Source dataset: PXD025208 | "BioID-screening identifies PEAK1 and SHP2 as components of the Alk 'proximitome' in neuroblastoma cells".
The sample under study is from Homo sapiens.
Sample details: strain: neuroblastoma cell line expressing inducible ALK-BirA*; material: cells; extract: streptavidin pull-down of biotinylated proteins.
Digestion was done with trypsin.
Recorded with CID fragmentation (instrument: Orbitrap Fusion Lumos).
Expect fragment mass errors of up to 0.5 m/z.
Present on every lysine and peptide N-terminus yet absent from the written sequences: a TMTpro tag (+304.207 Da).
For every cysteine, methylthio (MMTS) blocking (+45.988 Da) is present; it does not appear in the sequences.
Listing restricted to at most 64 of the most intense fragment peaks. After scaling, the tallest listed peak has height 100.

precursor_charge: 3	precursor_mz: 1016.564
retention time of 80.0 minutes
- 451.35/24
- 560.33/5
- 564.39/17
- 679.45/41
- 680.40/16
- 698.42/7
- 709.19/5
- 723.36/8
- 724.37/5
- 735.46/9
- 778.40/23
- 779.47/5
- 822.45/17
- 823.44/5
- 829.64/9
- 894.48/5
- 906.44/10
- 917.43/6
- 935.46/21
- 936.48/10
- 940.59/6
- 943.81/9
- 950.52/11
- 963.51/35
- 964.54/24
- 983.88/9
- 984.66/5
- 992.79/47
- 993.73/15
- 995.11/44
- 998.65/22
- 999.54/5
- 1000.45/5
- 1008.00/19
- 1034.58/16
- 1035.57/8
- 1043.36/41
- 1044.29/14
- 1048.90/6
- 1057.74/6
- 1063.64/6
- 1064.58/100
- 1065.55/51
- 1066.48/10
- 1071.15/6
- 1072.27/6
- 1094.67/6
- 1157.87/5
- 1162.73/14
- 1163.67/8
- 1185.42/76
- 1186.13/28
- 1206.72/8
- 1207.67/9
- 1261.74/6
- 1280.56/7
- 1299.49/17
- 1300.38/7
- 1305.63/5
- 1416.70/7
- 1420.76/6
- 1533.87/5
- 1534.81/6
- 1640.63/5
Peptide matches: {"TTDISIEPPSAQLEVQAGQVDLK": 0.99}
PTMs: only the fixed ones; Molecular formula: C121[13C]14H225N29[15N]4O45; Theoretical neutral mass: 3046.6683 Da; Matched intensity: 71%; Backbone bonds with an ion: 15 of 22; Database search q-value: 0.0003; Protein's organism: Homo sapiens; Order taken from the database: T1-I4, P8-A11, Q12-L13
Marked peaks: 451.35 [y1] | 564.39 [y2] | 679.45 [y3] | 778.40 [y4] | 906.44 [y5] | 963.51 [y6] | 1034.58 [y7] | 1162.73 [y8] | 1261.74 [y9] | 992.79 [y16 2+] | 735.46 [b4] | 822.45 [b5] | 935.46 [b6] | 1064.58 [b7] | 1416.70 [b11] | 829.64 [b13 2+] | 1008.00 [b16 2+] | 1043.36 [b17 2+] | 1185.42 [b20 2+] | 1299.49 [b22 2+] | 917.43 [b6-H2O] | 998.65 [b16-H2O 2+] | 943.81 [b15 2+ or y15 2+] | 680.40 [y3 isotope] | 779.47 [y4 isotope] | 823.44 [b5 isotope] | 936.48 [b6 isotope] | 964.54 [y6 isotope] | 1035.57 [y7 isotope] | 1065.55 [b7 isotope] | 1163.67 [y8 isotope]